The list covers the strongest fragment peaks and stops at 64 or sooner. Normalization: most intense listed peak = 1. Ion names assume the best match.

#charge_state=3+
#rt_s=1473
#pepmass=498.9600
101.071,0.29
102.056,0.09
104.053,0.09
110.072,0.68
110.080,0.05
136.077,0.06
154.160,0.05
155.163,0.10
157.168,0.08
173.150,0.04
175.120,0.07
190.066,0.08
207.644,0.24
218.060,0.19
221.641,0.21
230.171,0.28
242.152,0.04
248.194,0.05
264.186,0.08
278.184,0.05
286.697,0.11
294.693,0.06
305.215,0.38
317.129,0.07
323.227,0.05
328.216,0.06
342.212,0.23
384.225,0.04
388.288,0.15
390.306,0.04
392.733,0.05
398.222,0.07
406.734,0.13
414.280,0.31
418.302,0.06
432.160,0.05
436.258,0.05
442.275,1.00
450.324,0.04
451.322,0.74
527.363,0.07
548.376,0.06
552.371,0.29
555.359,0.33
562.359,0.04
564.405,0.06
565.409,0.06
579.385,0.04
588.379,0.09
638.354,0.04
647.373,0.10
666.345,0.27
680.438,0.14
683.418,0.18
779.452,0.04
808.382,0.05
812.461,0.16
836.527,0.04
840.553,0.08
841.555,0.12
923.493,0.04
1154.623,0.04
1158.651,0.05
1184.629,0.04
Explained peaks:
| m/z | ion |
|---|---|
| 451.322 | y_1 +K[+304.2071] |
| 552.371 | y_2 +T |
| 442.275 | b_1 +[+304.2071]-H |
| 221.641 | b_1²⁺ |
| 555.359 | b_2 +L |
| 278.184 | b_2²⁺ |
| 683.418 | b_3 +Q |
| 342.212 | b_3²⁺ |
| 812.461 | b_4 +E |
| 406.734 | b_4²⁺ |
| 923.493 | y_5-NH3 |
| 398.222 | b_4-NH3²⁺ |
| 414.280 | a_1 |
| 527.363 | a_2 |
| 242.152 | int LQ |
| 101.071 | imm. Q |
| 102.056 | imm. E |
| 104.053 | imm. M |
| 110.072 | imm. H |
| 305.215 | cleaved tag |
ID: [+304.2071]-HLQEMTK[+304.2071], 0.99
Chemical formula: C53[13C]14H113N13[15N]4O18S; Theoretical neutral mass: 1493.8521 Da; Error: +4.0 ppm; Intensity explained: 60%; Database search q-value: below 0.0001; Species: Mus musculus; Neutral mass: 1493.858 Da; Residues the ladder does not order: none

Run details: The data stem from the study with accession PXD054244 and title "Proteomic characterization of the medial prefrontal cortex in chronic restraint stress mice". This one is from Mus musculus. Peptides were generated by digestion with trypsin. Measured on Orbitrap Fusion Lumos.